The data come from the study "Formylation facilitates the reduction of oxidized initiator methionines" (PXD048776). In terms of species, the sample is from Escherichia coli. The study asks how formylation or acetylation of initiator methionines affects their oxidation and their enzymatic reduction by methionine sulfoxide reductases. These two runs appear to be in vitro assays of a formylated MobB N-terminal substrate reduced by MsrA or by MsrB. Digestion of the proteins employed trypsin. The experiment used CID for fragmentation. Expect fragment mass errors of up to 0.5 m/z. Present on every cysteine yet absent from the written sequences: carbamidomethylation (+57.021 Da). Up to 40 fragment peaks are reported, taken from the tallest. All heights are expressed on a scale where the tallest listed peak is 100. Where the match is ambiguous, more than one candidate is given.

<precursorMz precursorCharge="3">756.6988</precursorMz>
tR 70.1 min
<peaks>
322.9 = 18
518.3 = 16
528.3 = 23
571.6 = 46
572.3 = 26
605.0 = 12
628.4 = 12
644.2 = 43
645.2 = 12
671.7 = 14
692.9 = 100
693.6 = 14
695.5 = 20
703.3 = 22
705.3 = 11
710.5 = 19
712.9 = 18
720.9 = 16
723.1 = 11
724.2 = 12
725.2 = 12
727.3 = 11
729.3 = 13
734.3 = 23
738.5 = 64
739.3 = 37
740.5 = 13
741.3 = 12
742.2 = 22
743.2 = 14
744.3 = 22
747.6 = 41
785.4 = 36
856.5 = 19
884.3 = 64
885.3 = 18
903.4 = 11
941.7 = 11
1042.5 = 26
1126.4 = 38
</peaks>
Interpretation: AEEAGVDLVEISPNAEPP[Oxidation]VCR (prob. 20%); else AEEAGVDLVEISPNAEP[Oxidation]PVCR (prob. 20%); else none of these (prob. 60%)
The fragments leave the site open.
Observed mass: 2267.075 Da
Explained peaks, assuming the first:
322.9,y5(2+)
528.3,y9(2+)
571.6,y10(2+)
628.4,y11(2+)
644.2,y5
645.2,y5 iso1
692.9,y12(2+)
712.9,b14(2+)
742.2,y13(2+)
785.4,b8
856.5,y15(2+)
884.3,b9
885.3,b9 iso1
1126.4,b11